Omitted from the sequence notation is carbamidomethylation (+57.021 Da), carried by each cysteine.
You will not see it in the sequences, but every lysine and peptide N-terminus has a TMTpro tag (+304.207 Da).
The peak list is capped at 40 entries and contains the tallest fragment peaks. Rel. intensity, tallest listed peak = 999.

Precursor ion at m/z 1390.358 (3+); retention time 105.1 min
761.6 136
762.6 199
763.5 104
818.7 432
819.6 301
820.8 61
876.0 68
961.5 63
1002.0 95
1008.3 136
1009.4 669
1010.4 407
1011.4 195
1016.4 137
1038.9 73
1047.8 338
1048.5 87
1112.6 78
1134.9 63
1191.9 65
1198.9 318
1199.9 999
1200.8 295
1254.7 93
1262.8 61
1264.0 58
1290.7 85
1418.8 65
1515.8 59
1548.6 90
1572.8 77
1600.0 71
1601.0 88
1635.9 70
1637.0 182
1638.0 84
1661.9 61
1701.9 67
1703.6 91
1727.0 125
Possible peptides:
* LNAQTEISEQTAAGELDGGNDVSDLHSSEETNTK, highly likely, 90%
Elemental formula: C159[13C]14H280N44[15N]4O70
Matched intensity: 34%
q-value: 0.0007
Taxon: Homo sapiens
Residues whose order the peaks leave open: L1-E6, S8-E9, T11-A13, G14-D17, G18-D21, V22-H26, S28-K34
Explained peaks:
761.6 136 ?
762.6 199 ?
763.5 104 ?
818.7 432 ?
819.6 301 ?
820.8 61 ?
876.0 68 y(13)²⁺
961.5 63 b(6)
1002.0 95 ?
1008.3 136 ?
1009.4 669 ?
1010.4 407 ?
1011.4 195 ?
1016.4 137 ?
1038.9 73 ?
1047.8 338 y(17)²⁺
1048.5 87 ?
1112.6 78 y(7)
1134.9 63 ?
1191.9 65 ?
1198.9 318 ?
1199.9 999 y(8)
1200.8 295 y(8) iso1
1254.7 93 y(21)²⁺
1262.8 61 a(9)
1264.0 58 ?
1290.7 85 b(9)
1418.8 65 b(10)
1515.8 59 ?
1548.6 90 y(27)²⁺
1572.8 77 ?
1600.0 71 ?
1601.0 88 ?
1635.9 70 ?
1637.0 182 ?
1638.0 84 ?
1661.9 61 b(13)
1701.9 67 ?
1703.6 91 ?
1727.0 125 ?

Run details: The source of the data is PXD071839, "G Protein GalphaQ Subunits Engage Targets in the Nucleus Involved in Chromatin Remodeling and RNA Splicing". Taxon: Homo sapiens. Conditions of this sample: strain: HEK293A; material: cells; extract: streptavidin pulldown of biotinylated proteins; multiplexed conditions: Galphaq(Q209L)-TurboID, Galphaq(wild type)-TurboID, TurboID-CaaX control. Digestion was done with trypsin. Instrument used: Orbitrap Fusion. Fragmentation used: CID. Fragments were measured at unit resolution, so match them within 0.5 m/z.